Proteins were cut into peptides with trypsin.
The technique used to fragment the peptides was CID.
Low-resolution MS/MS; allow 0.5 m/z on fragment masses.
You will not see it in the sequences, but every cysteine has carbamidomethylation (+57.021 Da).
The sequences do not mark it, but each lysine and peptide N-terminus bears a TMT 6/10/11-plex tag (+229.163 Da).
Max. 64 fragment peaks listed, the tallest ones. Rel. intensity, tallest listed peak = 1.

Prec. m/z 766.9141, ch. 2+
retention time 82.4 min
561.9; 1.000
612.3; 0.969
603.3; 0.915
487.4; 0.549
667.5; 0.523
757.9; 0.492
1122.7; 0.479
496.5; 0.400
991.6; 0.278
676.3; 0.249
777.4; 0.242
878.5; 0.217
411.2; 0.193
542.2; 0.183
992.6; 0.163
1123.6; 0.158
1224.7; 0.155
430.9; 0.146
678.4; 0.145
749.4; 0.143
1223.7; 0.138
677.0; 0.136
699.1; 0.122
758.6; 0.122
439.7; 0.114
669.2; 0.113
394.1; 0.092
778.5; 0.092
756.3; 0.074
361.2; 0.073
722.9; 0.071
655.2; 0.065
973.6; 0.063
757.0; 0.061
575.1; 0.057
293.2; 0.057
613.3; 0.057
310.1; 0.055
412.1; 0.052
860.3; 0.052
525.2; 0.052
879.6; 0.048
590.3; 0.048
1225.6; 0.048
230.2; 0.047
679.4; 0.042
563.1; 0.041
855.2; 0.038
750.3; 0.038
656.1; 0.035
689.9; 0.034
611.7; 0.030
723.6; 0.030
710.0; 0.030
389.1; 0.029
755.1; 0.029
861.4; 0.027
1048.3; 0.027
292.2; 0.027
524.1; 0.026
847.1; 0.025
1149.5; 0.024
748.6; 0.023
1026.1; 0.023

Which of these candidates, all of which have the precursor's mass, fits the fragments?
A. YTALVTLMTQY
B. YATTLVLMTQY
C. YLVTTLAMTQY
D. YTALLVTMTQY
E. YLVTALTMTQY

Chosen: A (YTALVTLMTQY).

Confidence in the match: 0.99
Ions assigned:
y2-18	292.2
y2	310.1
y3-17	394.1
y3	411.2
y3 isotope	412.1
y4-17	525.2
y4	542.2
y5	655.2
y5 isotope	656.1
b4	678.4
b4 isotope	679.4
y6	756.3
prec-18^2	757.9
b5	777.4
b5 isotope	778.5
b6	878.5
b6 isotope	879.6
b7-18	973.6
b7	991.6
b7 isotope	992.6
b8	1122.7
b8 isotope	1123.6
b9	1223.7